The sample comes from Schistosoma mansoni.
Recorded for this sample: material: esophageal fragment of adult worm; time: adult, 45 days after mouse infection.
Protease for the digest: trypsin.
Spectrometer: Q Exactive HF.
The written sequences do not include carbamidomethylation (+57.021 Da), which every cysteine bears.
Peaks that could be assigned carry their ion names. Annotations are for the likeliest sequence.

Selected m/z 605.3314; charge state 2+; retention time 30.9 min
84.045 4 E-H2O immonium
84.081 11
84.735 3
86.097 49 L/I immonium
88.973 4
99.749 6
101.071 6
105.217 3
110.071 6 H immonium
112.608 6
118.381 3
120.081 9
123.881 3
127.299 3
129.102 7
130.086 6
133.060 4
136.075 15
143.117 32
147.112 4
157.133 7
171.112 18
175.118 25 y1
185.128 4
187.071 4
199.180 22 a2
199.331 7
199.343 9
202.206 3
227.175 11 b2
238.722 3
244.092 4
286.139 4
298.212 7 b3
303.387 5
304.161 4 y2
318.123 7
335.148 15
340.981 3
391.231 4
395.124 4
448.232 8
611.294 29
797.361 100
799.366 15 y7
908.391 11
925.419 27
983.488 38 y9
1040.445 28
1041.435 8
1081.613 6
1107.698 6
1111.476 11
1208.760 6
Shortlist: {"IIALTGHEAER": "98%"}
Modifications: none
Calculated mass: 1208.6513 Da
Precursor error: -2.6 ppm
Intensity explained: 28%
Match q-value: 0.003
Protein match: Alanine--tRNA ligase (G4VNT2)
Protein's organism: Schistosoma mansoni
Residues whose order the peaks leave open: T5-A9
Another precursor seems to contribute: VADQGEYICR (2+, m/z 605.78): b2 171.11, b3 286.14, y2 335.15, y3 448.23, y4 611.29, y6 797.36, y7 925.42, y8 1040.45, y9 1111.48